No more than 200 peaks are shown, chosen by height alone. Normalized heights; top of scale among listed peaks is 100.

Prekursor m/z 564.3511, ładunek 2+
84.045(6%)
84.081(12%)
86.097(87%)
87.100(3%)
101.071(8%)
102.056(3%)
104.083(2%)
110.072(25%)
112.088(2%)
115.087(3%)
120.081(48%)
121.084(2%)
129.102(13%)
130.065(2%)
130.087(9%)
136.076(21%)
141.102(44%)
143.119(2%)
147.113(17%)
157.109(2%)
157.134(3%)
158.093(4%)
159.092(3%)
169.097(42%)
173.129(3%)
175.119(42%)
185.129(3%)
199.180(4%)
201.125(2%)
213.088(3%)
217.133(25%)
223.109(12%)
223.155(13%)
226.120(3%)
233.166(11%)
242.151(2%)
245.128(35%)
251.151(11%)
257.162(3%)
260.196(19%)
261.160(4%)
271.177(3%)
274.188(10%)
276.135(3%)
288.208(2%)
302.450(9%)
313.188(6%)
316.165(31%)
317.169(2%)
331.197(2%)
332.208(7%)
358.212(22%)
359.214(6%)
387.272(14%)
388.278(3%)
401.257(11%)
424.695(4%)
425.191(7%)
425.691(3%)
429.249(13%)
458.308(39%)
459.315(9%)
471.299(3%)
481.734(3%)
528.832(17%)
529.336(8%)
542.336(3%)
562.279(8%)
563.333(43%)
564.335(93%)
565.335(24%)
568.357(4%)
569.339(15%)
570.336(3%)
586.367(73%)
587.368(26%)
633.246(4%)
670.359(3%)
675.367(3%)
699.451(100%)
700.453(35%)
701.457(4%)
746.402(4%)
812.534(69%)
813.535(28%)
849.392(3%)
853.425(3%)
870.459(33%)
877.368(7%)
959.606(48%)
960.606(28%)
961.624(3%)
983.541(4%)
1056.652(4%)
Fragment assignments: 84.05: Imm-Q-17, 86.10: Imm-L/I, 87.10: Imm-L/I iso1, 101.07: Imm-Q, 112.09: Imm-R-17, 120.08: Imm-F, 121.08: Imm-F iso1, 141.10: a(2), 157.11: y(1)-18, 157.13: int AL-28, 158.09: y(1)-17, 169.10: b(2), 175.12: y(1), 185.13: int AL, 217.13: int PF-28, 233.17: int FL-28, 242.15: int LQ, 245.13: int PF, 257.16: y(2)-17, 261.16: int FL, 274.19: y(2), 313.19: int LQA, 316.17: b(3), 317.17: b(3) iso1, 358.21: int PFL, 359.21: int PFL iso1, 387.27: y(3), 388.28: y(3) iso1, 401.26: a(4), 429.25: b(4), 458.31: y(4), 459.32: y(4) iso1, 471.30: int PFLL, 528.83: y(9)(2+), 529.34: y(9)(2+) iso1, 542.34: b(5), 569.34: y(5)-17, 586.37: y(5), 587.37: y(5) iso1, 699.45: y(6), 700.45: y(6) iso1, 701.46: y(6) iso2, 812.53: y(7), 813.54: y(7) iso1, 959.61: y(8), 960.61: y(8) iso1, 1056.65: y(9)
Assignment: APFLLQALVR, very high, 99%
Elemental formula: C54H90N14O12; Precursor mass error: +1.2 ppm; Share of listed intensity explained: 68%; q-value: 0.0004; Measured neutral mass: 1126.688 Da

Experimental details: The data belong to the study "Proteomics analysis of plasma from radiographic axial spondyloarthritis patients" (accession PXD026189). Origin (species): Homo sapiens. Plasma proteomics of biologic-naive axial spondyloarthritis patients before and during treatment with the TNF inhibitor adalimumab, sampled at baseline, day 3-5, week 2 and week 14. Patients were classified as responders or non-responders by ASAS20 at week 14 to find markers of treatment effect and response. Conditions of this sample: material: depleted plasma; treatment: adalimumab; clinical group: axial spondyloarthritis, non-responder. Protease used: trypsin. Acquisition was done on Q Exactive HF.